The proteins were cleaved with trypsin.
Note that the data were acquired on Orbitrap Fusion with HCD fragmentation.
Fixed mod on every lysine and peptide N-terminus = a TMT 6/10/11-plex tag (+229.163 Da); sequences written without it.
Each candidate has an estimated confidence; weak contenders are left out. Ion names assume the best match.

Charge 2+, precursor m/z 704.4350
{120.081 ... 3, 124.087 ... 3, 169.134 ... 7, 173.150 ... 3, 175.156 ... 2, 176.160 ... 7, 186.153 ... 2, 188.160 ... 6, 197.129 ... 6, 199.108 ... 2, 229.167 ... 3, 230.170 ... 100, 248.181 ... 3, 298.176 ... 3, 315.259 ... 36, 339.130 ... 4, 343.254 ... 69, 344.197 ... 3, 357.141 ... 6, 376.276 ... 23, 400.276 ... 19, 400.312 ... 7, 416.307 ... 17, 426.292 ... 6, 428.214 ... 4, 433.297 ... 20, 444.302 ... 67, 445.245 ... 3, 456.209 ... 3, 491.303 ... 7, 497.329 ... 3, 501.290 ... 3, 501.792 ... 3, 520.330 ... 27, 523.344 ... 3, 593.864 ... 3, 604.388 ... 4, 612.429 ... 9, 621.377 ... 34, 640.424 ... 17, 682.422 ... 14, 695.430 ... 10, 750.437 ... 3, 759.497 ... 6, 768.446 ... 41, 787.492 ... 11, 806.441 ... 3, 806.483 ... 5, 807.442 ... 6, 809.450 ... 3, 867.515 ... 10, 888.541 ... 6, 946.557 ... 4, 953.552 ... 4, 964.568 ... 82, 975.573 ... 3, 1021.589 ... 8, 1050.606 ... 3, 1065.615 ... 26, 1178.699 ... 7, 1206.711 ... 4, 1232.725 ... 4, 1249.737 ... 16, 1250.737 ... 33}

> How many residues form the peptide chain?
The peptide has 9 residues.

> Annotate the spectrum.
y1 +K 376.276; y2 +G 433.297; y3 +S 520.330; y4 +T 621.377; y5 +F 768.446; y6 +V 867.515; y7 +P 964.568; y8 +T 1065.615; b1 +L 343.254; b2 +T 444.302; b4 +PV 640.424; b5 +F 787.492; b6 +T 888.541; b7 +S 975.573; y5-H2O 750.437; y7-H2O 946.557; b2-H2O 426.292; b3-H2O 523.344; a1 315.259; a2 416.307; a4 612.429; a5 759.497; parent-H2O++ 695.430; internal PV-CO 169.134; internal PV 197.129; internal TP 199.108; internal TPV 298.176; internal PVF 344.197; internal TPVF 445.245; F immonium 120.081; whole tag 230.170

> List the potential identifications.
#1 LTPVFTSGK (confidence 99%)

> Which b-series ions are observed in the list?
b1, b2, b4, b5, b6 and b7.